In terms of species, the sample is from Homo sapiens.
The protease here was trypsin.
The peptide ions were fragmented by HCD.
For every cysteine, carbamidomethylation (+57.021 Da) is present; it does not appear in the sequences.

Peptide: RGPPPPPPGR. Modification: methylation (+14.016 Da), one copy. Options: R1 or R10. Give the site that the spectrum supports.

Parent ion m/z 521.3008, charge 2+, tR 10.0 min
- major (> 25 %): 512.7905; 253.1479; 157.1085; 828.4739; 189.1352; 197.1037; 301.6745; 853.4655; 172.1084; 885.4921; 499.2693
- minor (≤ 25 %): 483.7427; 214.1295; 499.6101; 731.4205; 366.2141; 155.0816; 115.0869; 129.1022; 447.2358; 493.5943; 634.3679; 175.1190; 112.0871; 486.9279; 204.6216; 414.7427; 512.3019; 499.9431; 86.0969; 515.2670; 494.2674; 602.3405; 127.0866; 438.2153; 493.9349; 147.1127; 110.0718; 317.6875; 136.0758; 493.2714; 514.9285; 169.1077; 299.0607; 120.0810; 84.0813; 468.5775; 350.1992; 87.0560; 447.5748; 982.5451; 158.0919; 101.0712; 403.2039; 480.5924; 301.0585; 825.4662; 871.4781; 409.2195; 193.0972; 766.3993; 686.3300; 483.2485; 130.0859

The location is R10: RGPPPPPPGR[+14.0157]. R10 accounts for y(1) at 189.1352, b(5)^2 at 253.1479 and y(8) at 828.4739, which R1 cannot do.

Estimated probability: 0.99
Peak labels:
189.14: y(1)
634.37: y(6)
317.69: y(6)^2
731.42: y(7)
366.21: y(7)^2
828.47: y(8)
414.74: y(8)^2
885.49: y(9)
214.13: b(2)
253.15: b(5)^2
602.34: b(6)
301.67: b(6)^2
350.20: b(7)^2
853.47: b(9)
172.11: y(1)-NH3
197.10: b(2)-NH3
512.30: precursor-H2O^2
512.79: precursor-NH3^2
127.09: int(GP-CO)
155.08: int(GP)
112.09: imm. R-NH3